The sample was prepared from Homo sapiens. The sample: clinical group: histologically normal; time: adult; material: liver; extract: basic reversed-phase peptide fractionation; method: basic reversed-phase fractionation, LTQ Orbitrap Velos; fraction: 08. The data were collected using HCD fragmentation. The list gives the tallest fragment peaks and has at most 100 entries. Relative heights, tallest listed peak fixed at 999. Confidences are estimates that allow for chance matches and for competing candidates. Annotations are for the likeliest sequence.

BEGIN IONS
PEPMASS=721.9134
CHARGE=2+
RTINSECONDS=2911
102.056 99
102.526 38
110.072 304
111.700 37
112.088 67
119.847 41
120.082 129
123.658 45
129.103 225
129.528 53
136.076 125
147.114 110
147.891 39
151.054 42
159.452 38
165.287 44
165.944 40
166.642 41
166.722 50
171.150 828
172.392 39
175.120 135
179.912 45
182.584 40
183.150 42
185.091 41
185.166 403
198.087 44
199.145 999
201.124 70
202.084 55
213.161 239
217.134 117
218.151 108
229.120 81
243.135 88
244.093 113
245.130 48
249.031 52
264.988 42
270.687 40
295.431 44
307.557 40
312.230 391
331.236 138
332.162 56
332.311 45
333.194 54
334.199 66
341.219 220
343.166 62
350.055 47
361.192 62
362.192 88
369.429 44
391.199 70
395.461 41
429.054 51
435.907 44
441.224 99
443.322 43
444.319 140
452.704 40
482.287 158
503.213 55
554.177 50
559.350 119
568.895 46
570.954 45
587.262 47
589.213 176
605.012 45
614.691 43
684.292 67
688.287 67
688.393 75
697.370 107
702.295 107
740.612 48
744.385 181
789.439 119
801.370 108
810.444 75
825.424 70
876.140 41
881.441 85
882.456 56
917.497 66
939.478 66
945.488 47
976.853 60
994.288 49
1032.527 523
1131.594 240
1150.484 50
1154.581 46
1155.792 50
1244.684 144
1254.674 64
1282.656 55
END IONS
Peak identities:
147.114	y_1 +K
218.151	y_2 +A
331.236	y_3 +L
444.319	y_4 +I
559.350	y_5 +D
688.393	y_6 +E
789.439	y_7 +T
917.497	y_8 +Q
1032.527	y_9 +D
1131.594	y_10 +V
1244.684	y_11 +L
199.145	b_2 +VV
312.230	b_3 +L
129.103	y_1-18
201.124	y_2-17
171.150	a_2
343.166	int VDQ
102.056	E immonium
Possible identities: {"VVLVDQTEDILAK": "99%"}
Protein match: Hydroxyacyl-coenzyme A dehydrogenase, mitochondrial (HADH, Q16836) | Location: 53-65 | Order taken from the database: none